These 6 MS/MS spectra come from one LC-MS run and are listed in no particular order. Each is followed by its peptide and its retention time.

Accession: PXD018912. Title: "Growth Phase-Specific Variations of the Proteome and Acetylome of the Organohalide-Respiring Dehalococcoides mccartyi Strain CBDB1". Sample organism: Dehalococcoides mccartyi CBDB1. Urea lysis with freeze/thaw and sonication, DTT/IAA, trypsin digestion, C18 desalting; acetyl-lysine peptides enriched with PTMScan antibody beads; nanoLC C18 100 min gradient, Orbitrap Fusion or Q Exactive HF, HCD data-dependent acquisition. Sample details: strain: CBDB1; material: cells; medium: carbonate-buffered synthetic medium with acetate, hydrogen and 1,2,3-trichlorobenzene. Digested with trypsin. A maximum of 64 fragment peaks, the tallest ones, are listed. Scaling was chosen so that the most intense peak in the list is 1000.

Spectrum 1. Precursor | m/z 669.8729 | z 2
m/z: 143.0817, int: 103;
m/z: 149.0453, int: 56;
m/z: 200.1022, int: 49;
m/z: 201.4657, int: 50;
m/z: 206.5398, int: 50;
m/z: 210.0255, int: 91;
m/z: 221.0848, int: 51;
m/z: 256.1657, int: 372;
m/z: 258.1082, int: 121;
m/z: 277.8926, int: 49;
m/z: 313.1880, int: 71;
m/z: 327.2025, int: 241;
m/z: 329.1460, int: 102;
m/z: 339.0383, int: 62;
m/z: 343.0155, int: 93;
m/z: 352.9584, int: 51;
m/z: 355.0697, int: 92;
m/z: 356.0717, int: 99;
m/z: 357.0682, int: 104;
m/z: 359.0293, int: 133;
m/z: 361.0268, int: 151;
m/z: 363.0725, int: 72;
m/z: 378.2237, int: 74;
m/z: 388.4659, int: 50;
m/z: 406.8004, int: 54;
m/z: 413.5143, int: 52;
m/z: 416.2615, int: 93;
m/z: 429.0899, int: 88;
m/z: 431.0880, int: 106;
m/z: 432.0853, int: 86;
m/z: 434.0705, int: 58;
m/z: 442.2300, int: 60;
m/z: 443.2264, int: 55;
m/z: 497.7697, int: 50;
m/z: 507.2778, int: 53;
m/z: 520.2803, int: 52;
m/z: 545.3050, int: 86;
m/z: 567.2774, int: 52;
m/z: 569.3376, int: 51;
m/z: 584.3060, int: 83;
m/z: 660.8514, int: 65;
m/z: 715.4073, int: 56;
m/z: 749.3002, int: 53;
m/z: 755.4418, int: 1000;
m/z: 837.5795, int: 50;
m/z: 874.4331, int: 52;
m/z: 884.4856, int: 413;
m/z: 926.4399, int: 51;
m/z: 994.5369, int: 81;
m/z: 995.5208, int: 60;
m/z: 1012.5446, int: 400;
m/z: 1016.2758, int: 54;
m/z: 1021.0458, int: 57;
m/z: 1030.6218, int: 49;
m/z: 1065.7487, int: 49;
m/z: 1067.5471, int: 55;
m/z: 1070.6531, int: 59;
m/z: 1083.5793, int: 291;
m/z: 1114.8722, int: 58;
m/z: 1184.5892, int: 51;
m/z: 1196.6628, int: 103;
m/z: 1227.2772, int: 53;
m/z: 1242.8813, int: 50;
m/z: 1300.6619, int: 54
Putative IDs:
- (carb)-VLAQEPIELQR	0.85
Peaks accounted for: y3 +LQR (416.26), y4 +E (545.31), y6 +PI (755.44), y6++ (378.22), y7 +E (884.49), y8 +Q (1012.54), y9 +A (1083.58), y10 +L (1196.66), b1 +(carb)-V (143.08), b2 +L (256.17), b3 +A (327.20), b5 +QE (584.31), y8-H2O (994.54), y8-NH3 (995.52), y8-H2O++ (497.77), b5-NH3 (567.28), internal AQ (200.10), internal QE (258.11), internal LAQ (313.19), internal AQE (329.15), internal LAQE (442.23)
Eluted at 83.9 min

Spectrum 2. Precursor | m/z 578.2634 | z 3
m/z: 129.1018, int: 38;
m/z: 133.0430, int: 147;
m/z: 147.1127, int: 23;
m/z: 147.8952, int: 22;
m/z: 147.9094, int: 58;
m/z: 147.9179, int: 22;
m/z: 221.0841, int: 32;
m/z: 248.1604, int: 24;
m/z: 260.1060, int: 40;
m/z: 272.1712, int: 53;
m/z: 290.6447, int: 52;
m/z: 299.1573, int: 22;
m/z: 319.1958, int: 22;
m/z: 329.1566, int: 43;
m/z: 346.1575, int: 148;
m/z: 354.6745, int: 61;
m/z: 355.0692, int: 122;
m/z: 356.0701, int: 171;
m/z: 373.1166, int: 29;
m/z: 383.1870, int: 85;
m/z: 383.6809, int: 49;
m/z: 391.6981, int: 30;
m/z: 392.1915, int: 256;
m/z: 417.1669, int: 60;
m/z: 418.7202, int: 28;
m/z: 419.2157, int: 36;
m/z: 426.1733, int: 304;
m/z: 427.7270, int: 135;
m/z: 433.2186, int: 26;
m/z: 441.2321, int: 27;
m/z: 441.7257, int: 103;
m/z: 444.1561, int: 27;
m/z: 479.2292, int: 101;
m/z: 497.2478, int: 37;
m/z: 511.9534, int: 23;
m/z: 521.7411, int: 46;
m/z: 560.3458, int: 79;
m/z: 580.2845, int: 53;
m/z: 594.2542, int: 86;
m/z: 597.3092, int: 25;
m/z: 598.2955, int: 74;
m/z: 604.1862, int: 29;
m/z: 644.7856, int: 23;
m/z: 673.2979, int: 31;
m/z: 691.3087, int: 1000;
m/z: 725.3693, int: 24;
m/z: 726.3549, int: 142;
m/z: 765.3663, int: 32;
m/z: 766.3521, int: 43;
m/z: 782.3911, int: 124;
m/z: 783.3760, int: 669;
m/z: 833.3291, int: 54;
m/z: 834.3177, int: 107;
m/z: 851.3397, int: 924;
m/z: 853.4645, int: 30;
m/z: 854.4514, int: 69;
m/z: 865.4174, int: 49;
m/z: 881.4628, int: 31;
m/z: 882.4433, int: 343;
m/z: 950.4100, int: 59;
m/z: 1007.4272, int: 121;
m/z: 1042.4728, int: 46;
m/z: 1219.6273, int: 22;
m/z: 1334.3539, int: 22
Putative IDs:
- N(deam)GRPATQGVC(cam)PDC(cam)ATK	0.95
Peaks accounted for: y1 +K (147.11), y2 +T (248.16), y3 +A (319.20), y4 +C(cam) (479.23), y5 +D (594.25), y6 +P (691.31), y6++ (346.16), y7 +C(cam) (851.34), y7++ (426.17), y8 +V (950.41), y9 +G (1007.43), b3 +N(deam)GR (329.16), b5 +PA (497.25), b6 +T (598.30), b7 +Q (726.35), b8 +G (783.38), b8++ (392.19), b9 +V (882.44), b9++ (441.73), b10 +C(cam) (1042.47), b10++ (521.74), y1-H2O (129.10), y6-H2O (673.30), y7-H2O (833.33), y7-NH3 (834.32), y7-H2O++ (417.17), b6-H2O (580.28), b6-H2O++ (290.64), b7-H2O++ (354.67), b8-H2O (765.37), b8-NH3 (766.35), b8-H2O++ (383.19), b8-NH3++ (383.68), b9-NH3 (865.42), a9 (854.45), internal VC(cam) (260.11), internal C(cam)PD (373.12), internal PDC(cam)A (444.16), Imm-C(cam) (133.04)
Eluted at 26.5 min

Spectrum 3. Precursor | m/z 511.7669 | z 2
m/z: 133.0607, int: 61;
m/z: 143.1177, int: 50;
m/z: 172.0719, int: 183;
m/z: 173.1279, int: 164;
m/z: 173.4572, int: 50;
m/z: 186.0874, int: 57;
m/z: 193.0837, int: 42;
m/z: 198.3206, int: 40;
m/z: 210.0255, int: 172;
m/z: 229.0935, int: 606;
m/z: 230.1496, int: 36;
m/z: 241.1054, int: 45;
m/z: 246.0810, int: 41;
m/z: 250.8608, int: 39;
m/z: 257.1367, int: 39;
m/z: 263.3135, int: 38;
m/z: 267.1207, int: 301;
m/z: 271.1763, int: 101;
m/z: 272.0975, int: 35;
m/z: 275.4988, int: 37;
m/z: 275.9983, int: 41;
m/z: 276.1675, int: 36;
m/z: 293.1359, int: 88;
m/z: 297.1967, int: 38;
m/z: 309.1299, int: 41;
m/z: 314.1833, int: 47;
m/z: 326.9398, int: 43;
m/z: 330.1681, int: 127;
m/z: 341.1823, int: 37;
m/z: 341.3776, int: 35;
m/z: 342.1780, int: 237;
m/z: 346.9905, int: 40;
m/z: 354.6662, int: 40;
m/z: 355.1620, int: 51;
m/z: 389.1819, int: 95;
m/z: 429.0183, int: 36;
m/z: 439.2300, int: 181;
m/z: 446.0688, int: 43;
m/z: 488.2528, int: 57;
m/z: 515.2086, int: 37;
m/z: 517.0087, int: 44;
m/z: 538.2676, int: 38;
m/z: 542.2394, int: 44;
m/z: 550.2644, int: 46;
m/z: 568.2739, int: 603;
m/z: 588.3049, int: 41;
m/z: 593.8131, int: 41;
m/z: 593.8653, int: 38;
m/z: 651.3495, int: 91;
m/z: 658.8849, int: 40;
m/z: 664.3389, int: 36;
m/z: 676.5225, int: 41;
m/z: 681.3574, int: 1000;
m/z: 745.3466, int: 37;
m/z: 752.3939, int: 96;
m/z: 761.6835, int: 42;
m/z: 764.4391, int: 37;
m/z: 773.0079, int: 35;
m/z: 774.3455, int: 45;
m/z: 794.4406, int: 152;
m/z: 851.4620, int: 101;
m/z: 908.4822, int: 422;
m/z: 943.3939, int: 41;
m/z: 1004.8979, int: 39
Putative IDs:
- (carb)-AGGLIEYTR	0.90
Peaks accounted for: y2 +TR (276.17), y3 +Y (439.23), y4 +E (568.27), y5 +I (681.36), y5++ (341.18), y6 +L (794.44), y7 +G (851.46), y8 +G (908.48), b2 +(carb)-AG (172.07), b3 +G (229.09), b4 +L (342.18), y4-H2O (550.26), a4 (314.18)
Eluted at 68.4 min

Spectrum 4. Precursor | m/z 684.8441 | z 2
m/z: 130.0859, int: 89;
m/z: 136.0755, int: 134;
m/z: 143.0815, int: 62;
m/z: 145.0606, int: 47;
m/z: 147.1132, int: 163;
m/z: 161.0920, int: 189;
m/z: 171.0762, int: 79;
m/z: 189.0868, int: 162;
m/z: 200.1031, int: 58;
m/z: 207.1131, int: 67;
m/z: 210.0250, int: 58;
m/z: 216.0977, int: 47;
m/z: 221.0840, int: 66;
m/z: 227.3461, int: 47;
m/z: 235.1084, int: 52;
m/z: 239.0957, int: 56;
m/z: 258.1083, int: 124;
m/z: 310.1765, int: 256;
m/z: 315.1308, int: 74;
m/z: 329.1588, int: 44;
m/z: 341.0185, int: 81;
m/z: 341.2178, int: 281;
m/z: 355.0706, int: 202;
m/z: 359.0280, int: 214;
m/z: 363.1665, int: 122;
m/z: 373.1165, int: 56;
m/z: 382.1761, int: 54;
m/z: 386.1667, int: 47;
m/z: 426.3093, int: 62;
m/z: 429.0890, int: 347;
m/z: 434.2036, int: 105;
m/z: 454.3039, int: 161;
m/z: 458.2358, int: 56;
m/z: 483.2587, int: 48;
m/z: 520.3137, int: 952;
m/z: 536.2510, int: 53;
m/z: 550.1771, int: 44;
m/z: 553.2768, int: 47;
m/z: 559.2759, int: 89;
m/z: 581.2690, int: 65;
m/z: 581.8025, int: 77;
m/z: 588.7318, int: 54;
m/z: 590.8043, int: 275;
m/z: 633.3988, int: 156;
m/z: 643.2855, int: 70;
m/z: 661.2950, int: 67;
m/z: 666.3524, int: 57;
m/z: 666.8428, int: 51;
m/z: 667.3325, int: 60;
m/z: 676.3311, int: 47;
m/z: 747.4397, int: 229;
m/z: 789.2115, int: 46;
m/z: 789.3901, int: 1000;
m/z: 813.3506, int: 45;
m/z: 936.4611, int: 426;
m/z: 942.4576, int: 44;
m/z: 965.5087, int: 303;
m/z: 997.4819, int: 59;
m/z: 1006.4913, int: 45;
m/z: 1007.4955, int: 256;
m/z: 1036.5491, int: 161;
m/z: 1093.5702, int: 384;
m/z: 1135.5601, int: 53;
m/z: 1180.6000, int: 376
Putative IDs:
- TSSGAW(diox)NLPLYK	0.90
Peaks accounted for: y1 +K (147.11), y2 +Y (310.18), y4 +PL (520.31), y5 +L (633.40), y6 +N (747.44), y7 +W(diox) (965.51), y7++ (483.26), y8 +A (1036.55), y9 +G (1093.57), y10 +S (1180.60), y10++ (590.80), b2 +TS (189.09), y1-NH3 (130.09), y10-H2O++ (581.80), b2-H2O (171.08), b3-H2O (258.11), b4-H2O (315.13), b5-H2O (386.17), a2 (161.09), parent-NH3++ (676.33), internal SG (145.06), internal SGA (216.10), Imm-Y (136.08)
Eluted at 63.6 min

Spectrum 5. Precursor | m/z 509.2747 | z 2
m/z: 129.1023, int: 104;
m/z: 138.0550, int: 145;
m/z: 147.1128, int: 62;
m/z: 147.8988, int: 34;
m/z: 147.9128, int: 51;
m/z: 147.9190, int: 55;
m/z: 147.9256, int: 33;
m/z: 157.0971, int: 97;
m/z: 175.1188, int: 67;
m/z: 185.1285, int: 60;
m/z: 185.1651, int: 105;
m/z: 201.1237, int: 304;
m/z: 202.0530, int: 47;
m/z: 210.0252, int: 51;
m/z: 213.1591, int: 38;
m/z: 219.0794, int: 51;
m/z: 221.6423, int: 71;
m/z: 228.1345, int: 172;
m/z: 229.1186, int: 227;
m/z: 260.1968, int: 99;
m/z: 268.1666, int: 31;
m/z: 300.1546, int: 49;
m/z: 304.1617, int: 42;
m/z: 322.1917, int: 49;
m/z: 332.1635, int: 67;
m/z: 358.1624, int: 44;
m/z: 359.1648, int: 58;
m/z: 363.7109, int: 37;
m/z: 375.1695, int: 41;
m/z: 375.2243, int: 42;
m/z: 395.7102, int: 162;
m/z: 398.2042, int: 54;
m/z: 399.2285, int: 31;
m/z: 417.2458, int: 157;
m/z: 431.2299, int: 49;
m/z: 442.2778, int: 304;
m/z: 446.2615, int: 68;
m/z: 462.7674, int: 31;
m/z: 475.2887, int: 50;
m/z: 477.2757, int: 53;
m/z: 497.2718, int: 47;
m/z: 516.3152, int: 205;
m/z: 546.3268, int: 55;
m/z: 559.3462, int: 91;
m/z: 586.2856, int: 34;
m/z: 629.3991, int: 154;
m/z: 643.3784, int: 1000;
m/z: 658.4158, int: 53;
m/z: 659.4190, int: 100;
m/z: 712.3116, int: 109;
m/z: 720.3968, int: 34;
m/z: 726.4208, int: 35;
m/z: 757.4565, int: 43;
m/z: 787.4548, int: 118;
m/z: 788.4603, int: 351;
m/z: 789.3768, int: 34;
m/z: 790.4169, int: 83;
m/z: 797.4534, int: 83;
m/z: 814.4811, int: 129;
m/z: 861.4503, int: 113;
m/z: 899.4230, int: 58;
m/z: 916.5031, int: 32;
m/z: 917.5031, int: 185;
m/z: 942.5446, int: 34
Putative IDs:
- (carb)-LAM(ox)PASAAVK	0.85
Peaks accounted for: y1 +K (147.11), y5 (475.29), y6 +A (546.33), y7 +P (643.38), y7++ (322.19), y8 +M(ox) (790.42), y8++ (395.71), y9 +A (861.45), y9++ (431.23), b1 +(carb)-L (157.10), b2 +A (228.13), b3 +M(ox) (375.17), y8-CH4SO++ (363.71), y9-CH4SO (797.45), y9-CH4SO++ (399.23), a1 (129.10), parent-CH4SO++ (477.28), internal PASAA (398.20), internal PASAAV (497.27)
Eluted at 46.6 min

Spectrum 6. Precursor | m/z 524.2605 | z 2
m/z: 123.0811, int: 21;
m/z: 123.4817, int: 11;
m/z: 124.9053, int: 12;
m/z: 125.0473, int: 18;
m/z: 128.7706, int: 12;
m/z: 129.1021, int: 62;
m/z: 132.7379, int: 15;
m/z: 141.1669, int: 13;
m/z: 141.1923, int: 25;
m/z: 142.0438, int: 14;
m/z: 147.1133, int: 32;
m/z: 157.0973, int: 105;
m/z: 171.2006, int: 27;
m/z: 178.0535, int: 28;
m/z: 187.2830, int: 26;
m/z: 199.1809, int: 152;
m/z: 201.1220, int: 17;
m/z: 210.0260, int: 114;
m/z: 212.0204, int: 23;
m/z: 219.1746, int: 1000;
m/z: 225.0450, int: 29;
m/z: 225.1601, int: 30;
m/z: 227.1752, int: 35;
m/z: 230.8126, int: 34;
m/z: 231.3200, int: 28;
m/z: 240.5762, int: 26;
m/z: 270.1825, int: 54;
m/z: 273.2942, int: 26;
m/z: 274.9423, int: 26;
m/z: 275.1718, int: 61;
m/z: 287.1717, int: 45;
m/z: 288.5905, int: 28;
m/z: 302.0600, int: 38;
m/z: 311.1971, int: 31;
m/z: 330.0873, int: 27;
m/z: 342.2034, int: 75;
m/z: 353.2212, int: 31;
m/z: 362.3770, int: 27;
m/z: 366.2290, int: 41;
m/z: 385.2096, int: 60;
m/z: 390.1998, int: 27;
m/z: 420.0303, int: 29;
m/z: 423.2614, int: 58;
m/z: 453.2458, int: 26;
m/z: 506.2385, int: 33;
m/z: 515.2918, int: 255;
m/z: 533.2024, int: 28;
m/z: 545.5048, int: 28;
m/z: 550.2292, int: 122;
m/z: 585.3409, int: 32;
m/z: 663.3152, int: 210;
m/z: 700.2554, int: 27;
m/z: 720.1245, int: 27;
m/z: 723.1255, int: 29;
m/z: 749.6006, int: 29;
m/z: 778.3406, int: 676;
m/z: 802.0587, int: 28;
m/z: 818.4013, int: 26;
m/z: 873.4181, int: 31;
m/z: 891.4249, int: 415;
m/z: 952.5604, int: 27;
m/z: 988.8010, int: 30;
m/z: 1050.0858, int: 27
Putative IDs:
- (carb)-LLDLC(cam)DQK	0.85
Peaks accounted for: y1 +K (147.11), y2 +Q (275.17), y3 +D (390.20), y4 +C(cam) (550.23), y5 +L (663.32), y6 +D (778.34), y7 +L (891.42), b1 +(carb)-L (157.10), b2 +L (270.18), b3 +D (385.21), y4-NH3 (533.20), y7-H2O (873.42), a1 (129.10), internal LDL (342.20)
Eluted at 82.6 min